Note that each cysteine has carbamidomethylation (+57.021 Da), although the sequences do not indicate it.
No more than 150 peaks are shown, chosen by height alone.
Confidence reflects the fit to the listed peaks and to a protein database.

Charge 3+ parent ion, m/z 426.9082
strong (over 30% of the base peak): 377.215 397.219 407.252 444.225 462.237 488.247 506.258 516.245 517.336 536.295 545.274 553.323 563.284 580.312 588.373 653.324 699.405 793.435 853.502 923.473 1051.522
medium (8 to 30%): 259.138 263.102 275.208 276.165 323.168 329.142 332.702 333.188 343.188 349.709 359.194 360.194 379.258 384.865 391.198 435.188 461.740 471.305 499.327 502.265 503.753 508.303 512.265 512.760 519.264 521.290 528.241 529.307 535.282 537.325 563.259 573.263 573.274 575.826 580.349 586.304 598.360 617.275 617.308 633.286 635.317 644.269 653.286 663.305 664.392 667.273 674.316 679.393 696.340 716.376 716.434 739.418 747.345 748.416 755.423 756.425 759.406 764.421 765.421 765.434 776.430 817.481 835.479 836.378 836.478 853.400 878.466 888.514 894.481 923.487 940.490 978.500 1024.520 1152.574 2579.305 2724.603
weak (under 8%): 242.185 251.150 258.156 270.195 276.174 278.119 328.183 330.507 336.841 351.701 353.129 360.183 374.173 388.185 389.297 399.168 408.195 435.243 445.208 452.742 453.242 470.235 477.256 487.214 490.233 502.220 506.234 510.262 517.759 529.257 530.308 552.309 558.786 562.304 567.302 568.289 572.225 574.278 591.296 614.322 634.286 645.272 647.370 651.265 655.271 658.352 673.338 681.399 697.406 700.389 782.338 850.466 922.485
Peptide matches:
* KFDATQAEIKK	firm
Mods: none; Molecular formula: C57H95N15O18; Calculated monoisotopic mass: 1277.6980 Da; Mass error: +3.8 ppm; Explained intensity: 19%; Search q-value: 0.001; Residues the ladder does not order: K1-F2, E8-I9
Peak labels:
275.208: y2
276.174: b2
374.173: b3-NH3
391.198: b3
435.188: internal FDAT
444.225: b4-H2O
445.208: b4-NH3
462.237: b4
499.327: y4-H2O
517.336: y4
545.274: b5-H2O
563.284: b5
567.302: y10-NH3++
588.373: y5
673.338: b6-H2O
674.316: b6-NH3
699.405: y6-NH3
716.434: y6
817.481: y7
888.514: y8

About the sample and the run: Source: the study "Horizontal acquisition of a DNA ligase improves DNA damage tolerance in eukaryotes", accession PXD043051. The specimen is from Adineta vaga. Experimental condition: material: whole animal soluble protein extract. The digest was prepared with trypsin. Source instrument: timsTOF Pro.